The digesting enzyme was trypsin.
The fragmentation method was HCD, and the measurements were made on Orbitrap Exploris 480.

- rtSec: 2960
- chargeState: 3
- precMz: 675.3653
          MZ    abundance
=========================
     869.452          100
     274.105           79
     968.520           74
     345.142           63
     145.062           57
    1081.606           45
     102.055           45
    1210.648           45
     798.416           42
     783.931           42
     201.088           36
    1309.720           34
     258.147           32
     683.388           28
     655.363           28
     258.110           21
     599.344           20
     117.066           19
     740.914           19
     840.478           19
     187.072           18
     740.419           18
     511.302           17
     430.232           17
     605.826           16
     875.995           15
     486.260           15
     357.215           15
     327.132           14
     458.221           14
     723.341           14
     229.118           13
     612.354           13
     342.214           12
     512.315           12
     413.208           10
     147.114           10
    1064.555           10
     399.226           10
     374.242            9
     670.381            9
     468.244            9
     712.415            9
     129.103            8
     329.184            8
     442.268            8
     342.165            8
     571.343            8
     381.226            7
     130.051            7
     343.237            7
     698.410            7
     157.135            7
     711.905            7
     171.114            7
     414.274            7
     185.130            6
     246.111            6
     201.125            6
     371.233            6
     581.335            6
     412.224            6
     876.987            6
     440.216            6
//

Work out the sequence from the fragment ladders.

The 3+ precursor at m/z 675.3653 corresponds to a neutral mass of 2023.074 Da.

Starting from water plus a proton (19.018), the y series reads from the C-terminus:
y1 147.114: +128.096 = K
y3 374.242: +227.128 = a gap (could be A + R, or L/I + N, or Q + V, in either order)
y4 511.302: +137.060 = H
y5 612.354: +101.052 = T
y6 683.388: +71.034 = A
y7 798.416: +115.028 = D
y8 869.452: +71.036 = A
y9 968.520: +99.068 = V
y10 1081.606: +113.086 = L/I
y11 1210.648: +129.042 = E
y12 1309.720: +99.072 = V
Last y ion to MH+: 714.36 = an unread stretch

b series, N-terminal residue first, counted from a proton (1.007):
b2 145.062: +144.055 = a gap (could be G + S, in either order)
b3 274.105: +129.043 = E
b4 345.142: +71.037 = A

Given the precursor mass, the b ion at 345.142 and the y ion at 1309.720 break bonds that are 370.23 apart: an unread stretch

So far the sequence reads [144.055 Da]EA[370.23 Da]VELVADATH[227.128 Da]K, with masses in place of the unread parts. Mass does not tell L from I, so L stands for either.

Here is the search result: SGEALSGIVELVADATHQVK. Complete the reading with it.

SG accounts for the 144.055 gap (calc. 144.053).
LSGI accounts for the 370.23 gap (calc. 370.222).
QV accounts for the 227.128 gap (calc. 227.127).
Calculated mass 2023.059 Da; observed 2023.074 Da.

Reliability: 99%
What each peak is:
mz,ion
102.055,imm. E
117.066,a2
129.103,y1-H2O
145.062,b2
147.114,y1
157.135,internal AL-CO
171.114,internal GI
185.130,internal AL
187.072,internal GE
201.088,internal EA
201.125,internal LS
229.118,internal VE
246.111,a3
258.110,internal GEA
258.147,internal LSG
274.105,b3
327.132,b4-H2O
329.184,internal ALSG
345.142,b4
357.215,y3-NH3
371.233,internal LSGI
374.242,y3
399.226,internal GIVE
440.216,b5-H2O
511.302,y4
605.826,y11^2
612.354,y5
655.363,y12^2
683.388,y6
711.905,y13^2
740.419,y14^2
740.914,y14^2 M+1
783.931,y15^2
798.416,y7
840.478,y16^2
869.452,y8
875.995,y17^2
968.520,y9
1081.606,y10
1210.648,y11
1309.720,y12